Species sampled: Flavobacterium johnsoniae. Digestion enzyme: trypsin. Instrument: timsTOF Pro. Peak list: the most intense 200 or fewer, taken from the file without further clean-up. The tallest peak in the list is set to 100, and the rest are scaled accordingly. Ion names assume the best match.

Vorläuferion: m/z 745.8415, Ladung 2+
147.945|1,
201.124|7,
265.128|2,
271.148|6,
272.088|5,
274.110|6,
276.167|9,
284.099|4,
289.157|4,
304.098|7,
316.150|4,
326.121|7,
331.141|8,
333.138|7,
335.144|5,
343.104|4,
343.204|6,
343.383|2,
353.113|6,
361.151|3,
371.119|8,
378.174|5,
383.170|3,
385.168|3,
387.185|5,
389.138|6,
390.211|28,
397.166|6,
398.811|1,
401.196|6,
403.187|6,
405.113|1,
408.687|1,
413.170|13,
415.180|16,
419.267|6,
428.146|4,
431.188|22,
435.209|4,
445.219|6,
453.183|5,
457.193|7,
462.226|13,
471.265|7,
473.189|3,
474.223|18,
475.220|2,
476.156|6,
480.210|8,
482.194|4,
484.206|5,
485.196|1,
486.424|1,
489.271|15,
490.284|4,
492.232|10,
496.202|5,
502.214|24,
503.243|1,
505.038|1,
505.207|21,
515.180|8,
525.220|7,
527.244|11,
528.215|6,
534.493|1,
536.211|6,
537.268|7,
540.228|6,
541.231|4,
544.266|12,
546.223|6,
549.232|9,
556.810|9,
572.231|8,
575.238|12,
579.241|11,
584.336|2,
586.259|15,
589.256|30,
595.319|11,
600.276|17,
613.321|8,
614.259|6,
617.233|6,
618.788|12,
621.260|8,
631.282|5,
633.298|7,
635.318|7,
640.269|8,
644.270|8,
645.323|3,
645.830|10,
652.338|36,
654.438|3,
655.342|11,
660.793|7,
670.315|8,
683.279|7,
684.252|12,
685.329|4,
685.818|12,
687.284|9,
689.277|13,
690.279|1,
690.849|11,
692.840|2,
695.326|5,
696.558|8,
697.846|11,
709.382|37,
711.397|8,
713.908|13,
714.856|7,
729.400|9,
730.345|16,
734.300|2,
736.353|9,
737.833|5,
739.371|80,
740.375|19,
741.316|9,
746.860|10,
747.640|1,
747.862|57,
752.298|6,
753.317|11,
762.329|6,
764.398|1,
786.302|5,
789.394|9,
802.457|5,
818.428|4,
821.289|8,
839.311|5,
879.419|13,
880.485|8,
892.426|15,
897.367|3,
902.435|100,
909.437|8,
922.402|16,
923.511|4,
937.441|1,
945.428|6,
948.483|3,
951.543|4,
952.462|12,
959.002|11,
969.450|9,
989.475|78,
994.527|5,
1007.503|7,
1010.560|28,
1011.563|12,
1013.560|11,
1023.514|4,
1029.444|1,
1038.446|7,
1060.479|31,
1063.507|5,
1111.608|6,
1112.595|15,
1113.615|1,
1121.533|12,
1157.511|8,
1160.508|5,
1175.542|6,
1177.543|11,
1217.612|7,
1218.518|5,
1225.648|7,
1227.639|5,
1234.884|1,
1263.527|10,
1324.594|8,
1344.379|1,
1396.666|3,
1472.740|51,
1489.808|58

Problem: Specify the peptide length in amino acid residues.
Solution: Residue count: 13.

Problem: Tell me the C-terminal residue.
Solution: R (arginine).

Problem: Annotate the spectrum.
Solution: 276.167 y2+ | 390.211 y3+ | 489.271 y4+ | 652.338 y5+ | 739.371 y6+ | 902.435 y7+ | 989.475 y8+ | 1175.542 y10+ | 316.150 b3+ | 502.214 b5+ | 589.256 b6+ | 752.298 b7+ | 471.265 y4-H2O+ | 635.318 y5-NH3+ | 1157.511 y10-H2O+ | 413.170 b4-H2O+ | 484.206 b5-H2O+ | 734.300 b7-H2O+ | 474.223 a5+ | 387.185 LDAS internal | 415.180 DLDA internal | 740.375 y6+ 13C

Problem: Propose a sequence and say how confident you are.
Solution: SDLDASYSYVNTR, probability 98%

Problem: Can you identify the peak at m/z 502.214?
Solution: mz=502.214; ion=b5+; description=the first 5 residues (SDLDA), charge 1+

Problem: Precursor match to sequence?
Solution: m/z calculated: 745.8415. Resulting error: 0.0 ppm.